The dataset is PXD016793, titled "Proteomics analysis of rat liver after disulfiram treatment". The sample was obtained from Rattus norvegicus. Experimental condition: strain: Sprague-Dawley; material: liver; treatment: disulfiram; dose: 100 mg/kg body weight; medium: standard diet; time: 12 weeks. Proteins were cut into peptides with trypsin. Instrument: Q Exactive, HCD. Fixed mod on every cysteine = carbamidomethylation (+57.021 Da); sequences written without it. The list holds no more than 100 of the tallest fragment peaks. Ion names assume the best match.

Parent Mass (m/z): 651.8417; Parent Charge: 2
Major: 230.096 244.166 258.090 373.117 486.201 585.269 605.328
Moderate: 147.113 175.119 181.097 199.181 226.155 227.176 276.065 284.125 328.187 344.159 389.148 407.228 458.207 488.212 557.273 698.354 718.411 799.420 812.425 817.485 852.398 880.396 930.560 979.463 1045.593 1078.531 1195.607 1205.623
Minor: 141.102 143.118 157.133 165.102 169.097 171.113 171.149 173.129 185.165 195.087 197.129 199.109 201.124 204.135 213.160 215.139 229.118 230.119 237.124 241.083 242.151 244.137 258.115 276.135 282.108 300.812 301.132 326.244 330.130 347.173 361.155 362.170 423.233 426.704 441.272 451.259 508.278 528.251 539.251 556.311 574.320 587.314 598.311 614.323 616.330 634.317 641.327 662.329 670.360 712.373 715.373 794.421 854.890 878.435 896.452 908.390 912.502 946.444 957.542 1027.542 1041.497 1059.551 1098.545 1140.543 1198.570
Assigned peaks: {"147.113": "y1 +K", "244.166": "y2 +P", "407.228": "y3 +Y", "508.278": "y4 +T", "605.328": "y5 +P", "718.411": "y6 +I", "817.485": "y7 +V", "930.560": "y8 +I", "1045.593": "y9 +D", "1205.623": "y10 +C", "258.090": "b2 +PC", "373.117": "b3 +D", "486.201": "b4 +I", "585.269": "b5 +V", "698.354": "b6 +I", "896.452": "b8 +PT", "226.155": "y2-H2O", "587.314": "y5-H2O", "878.435": "b8-H2O", "1041.497": "b9-H2O", "230.096": "a2", "458.207": "a4", "557.273": "a5", "670.360": "a6", "171.113": "PT-CO internal", "181.097": "PT-H2O internal", "185.165": "IV-CO internal", "199.109": "PT internal", "201.124": "DI-CO internal", "213.160": "IV internal", "229.118": "DI internal", "276.065": "CD internal", "326.244": "IVI internal", "328.187": "DIV internal", "344.159": "PTY-H2O internal", "362.170": "PTY internal", "389.148": "CDI internal", "441.272": "DIVI internal"}
Possible identities:
1) PCDIVIPTYPK, very high
Modifications: only the fixed ones; Precursor error: -0.1 ppm; Intensity explained: 67%; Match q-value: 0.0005; Source protein: Sulfotransferase 1B1 (Sult1b1, P52847); Measured neutral mass: 1301.669 Da; Order not fixed by the main ion series: none